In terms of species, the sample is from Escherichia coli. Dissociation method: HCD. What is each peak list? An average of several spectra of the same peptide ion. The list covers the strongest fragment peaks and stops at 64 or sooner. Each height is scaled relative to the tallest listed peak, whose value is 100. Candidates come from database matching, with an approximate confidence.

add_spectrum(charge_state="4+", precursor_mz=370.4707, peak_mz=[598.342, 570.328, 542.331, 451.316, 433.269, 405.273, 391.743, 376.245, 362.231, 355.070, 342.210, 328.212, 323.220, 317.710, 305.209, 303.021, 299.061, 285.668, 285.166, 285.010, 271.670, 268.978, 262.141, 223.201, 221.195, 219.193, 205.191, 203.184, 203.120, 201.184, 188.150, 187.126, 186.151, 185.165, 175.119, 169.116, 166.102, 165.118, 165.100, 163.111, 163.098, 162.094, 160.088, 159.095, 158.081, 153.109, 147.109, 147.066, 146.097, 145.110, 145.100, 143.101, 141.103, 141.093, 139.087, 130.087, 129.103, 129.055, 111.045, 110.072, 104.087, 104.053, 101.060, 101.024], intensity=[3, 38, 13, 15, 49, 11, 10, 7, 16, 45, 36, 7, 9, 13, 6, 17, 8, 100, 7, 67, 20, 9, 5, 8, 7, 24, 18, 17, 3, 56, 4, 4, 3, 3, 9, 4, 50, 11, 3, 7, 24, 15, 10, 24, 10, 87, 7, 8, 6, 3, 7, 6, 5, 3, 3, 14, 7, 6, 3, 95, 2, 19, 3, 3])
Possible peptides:
1. [+304.2054]-GAHIVMDK[+304.2054] (99%)
Theoretical neutral mass: 1477.8536 Da | Stretches of unproven order: M6-D7
Interpreted peaks:
mz,ion
451.316,y1 +K[+304.2054]
362.231,b1 +[+304.2054]-G
433.269,b2 +A
570.328,b3 +H
285.668,b3^2
342.210,b4^2 +I
391.743,b5^2 +V
405.273,a2
542.331,a3
104.053,immonium M
110.072,immonium H
305.209,whole tag